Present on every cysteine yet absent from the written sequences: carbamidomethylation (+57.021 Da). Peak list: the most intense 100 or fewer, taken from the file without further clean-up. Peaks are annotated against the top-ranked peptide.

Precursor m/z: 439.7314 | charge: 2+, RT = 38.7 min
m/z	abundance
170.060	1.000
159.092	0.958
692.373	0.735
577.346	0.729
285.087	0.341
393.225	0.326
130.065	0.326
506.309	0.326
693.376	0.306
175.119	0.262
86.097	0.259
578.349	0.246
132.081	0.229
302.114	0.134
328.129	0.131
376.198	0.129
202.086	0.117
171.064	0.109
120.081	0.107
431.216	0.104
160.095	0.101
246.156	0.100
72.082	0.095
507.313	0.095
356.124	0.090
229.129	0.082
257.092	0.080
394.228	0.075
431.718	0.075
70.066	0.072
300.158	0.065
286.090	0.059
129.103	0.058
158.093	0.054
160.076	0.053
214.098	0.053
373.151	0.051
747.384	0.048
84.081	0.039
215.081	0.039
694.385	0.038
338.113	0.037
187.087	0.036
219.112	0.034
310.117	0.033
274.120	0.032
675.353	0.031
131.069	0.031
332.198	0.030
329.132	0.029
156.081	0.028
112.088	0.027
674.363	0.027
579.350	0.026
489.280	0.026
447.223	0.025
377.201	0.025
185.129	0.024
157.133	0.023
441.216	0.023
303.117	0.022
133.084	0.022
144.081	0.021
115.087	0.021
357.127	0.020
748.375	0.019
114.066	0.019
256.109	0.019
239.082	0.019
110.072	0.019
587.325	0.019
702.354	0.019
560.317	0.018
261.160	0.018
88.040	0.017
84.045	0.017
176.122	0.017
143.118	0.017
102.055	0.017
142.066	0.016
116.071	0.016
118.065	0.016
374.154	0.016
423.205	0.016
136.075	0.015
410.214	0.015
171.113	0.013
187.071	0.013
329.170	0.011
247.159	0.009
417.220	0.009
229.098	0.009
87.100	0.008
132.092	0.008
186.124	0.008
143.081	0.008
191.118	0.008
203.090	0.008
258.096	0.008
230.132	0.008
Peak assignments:
175.12: y1 +R
246.16: y2 +A
393.23: y3 +F
506.31: y4 +L
577.35: y5 +A
692.37: y6 +D
302.11: b2 +WD
373.15: b3 +A
158.09: y1-NH3
229.13: y2-NH3
376.20: y3-NH3
489.28: y4-NH3
560.32: y5-NH3
674.36: y6-H2O
675.35: y6-NH3
274.12: a2
431.22: p-NH3^2+
157.13: internal AL-CO
185.13: internal AL
187.07: internal DA
191.12: internal FA-CO
219.11: internal FA
261.16: internal LF
300.16: internal DAL
332.20: internal ALF
447.22: internal DALF
86.10: imm L/I
88.04: imm D
112.09: imm R-NH3
120.08: imm F
159.09: imm W
87.10: imm L/I 13C
160.10: imm W 13C
176.12: y1 13C
230.13: y2-NH3 13C
247.16: y2 13C
303.12: b2 13C
374.15: b3 13C
377.20: y3-NH3 13C
394.23: y3 13C
431.72: p-NH3^2+ 13C
507.31: y4 13C
578.35: y5 13C
579.35: y5 13C2
693.38: y6 13C
694.39: y6 13C2
Candidates, best first:
#1 WDALFAR (0.99)
Mods: none
Elemental formula: C42H59N11O10
Theoretical neutral mass: 877.4446 Da

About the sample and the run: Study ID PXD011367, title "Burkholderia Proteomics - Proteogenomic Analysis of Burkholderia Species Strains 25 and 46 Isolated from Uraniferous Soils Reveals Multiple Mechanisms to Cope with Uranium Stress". The sample was sourced from Burkholderia sp. H5.7(2011). Sample details: strain: SRS-46; genome: SAMN08567954; material: cells; treatment: untreated (no uranium); dose: 0 µM uranium; time: 1 day; medium: 4 M medium with 0.04% yeast extract. Protease: trypsin. Instrument for these spectra: Q Exactive.